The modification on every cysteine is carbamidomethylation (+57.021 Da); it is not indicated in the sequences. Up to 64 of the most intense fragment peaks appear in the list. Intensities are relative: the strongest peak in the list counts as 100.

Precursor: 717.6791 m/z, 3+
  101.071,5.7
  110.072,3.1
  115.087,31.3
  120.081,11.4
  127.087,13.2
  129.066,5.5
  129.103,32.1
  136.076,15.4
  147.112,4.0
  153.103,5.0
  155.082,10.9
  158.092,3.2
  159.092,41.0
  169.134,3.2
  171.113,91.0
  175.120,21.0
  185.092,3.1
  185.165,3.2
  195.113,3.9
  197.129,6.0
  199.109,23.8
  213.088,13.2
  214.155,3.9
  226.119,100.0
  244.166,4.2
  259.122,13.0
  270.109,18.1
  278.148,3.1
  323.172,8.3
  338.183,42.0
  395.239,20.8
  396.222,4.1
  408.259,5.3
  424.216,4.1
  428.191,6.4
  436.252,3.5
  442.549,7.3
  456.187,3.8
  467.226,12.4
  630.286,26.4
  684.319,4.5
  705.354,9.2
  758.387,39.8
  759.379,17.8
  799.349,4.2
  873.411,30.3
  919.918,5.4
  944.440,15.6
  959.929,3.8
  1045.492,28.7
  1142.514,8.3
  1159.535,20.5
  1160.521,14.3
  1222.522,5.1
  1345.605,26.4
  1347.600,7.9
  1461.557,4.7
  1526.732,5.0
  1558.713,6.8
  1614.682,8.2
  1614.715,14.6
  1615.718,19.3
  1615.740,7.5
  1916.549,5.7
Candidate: TPPQIGPDWNTADKYEYR
How sure: 0.99
Formula: C97H139N25O31
Theoretical neutral mass: 2150.0069 Da
Intensity explained: 72%
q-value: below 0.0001
Source protein: Membrane protein insertase YidC (yidC, A0A0B7GU02)
Protein positions: 224-241
Order taken from the database: T1-P2, P3-Q4, G6-D8
What each peak is: immonium Q 101.071, internal GP-CO 127.087, immonium Y 136.076, internal GP 155.082, y1-NH3 158.092, immonium W 159.092, a2 171.113, y1 175.120, internal PD-CO 185.092, internal PP 195.113, b2 199.109, internal PD 213.088, internal PQ 226.119, internal GPD 270.109, b3-H2O 278.148, internal PPQ 323.172, y2 338.183, a4 396.222, b4 424.216, internal PPQI 436.252, internal GPDW 456.187, y3 467.226, y4 630.286, y5 758.387, y13-NH3²⁺ 799.349, y6 873.411, y15-NH3²⁺ 919.918, y7 944.440, y8 1045.492, y9-NH3 1142.514, y9 1159.535, y10 1345.605, y13 1614.715, y13 13C 1615.718

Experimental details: Sample details: material: cell pellet. Proteins were cut into peptides with trypsin. Spectrometer: Q Exactive.